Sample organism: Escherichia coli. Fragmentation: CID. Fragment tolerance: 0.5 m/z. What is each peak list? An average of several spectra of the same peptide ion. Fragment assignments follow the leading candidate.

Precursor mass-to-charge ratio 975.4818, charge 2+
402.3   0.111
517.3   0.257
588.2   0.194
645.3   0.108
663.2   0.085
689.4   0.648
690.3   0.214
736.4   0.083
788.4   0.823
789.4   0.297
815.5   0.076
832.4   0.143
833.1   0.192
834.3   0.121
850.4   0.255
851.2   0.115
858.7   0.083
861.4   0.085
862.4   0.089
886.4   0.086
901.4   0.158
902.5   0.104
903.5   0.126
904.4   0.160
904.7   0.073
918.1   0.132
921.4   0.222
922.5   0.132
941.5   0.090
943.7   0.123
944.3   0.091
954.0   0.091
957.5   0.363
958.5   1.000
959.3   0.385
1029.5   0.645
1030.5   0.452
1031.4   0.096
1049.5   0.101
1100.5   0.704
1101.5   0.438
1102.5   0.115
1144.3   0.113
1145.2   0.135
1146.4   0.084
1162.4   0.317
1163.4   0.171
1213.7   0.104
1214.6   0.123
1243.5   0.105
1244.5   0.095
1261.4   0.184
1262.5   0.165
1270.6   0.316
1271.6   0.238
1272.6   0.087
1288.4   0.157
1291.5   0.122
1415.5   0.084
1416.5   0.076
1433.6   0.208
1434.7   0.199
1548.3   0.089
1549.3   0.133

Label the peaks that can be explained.
402.3: y3, 517.3: y4, 588.2: y5, 663.2: b6-NH3, 689.4: y6, 690.3: y6 isotope, 788.4: y7, 789.4: y7 isotope, 832.4: b8-H2O, 850.4: b8, 901.4: y8, 902.5: y8 isotope, 904.4: b9-NH3, 921.4: b9, 922.5: b9 isotope, 941.5: y9-NH3, 958.5: y9, 1029.5: y10, 1030.5: y10 isotope, 1049.5: b11, 1100.5: y11, 1101.5: y11 isotope, 1162.4: b12, 1163.4: b12 isotope, 1213.7: y12, 1243.5: b13-H2O, 1261.4: b13, 1262.5: b13 isotope, 1270.6: y13, 1271.6: y13 isotope, 1433.6: b15 or y14

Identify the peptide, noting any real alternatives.
ANDTDYGLAAGIVTADLNR
Confidence in the match: confident, 99%

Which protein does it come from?
Betaine aldehyde dehydrogenase (betB, P17445), residues 408 to 426.

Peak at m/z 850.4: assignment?
That's b8 at m/z 850.4, in other words the first 8 residues (ANDTDYGL), charge 1+.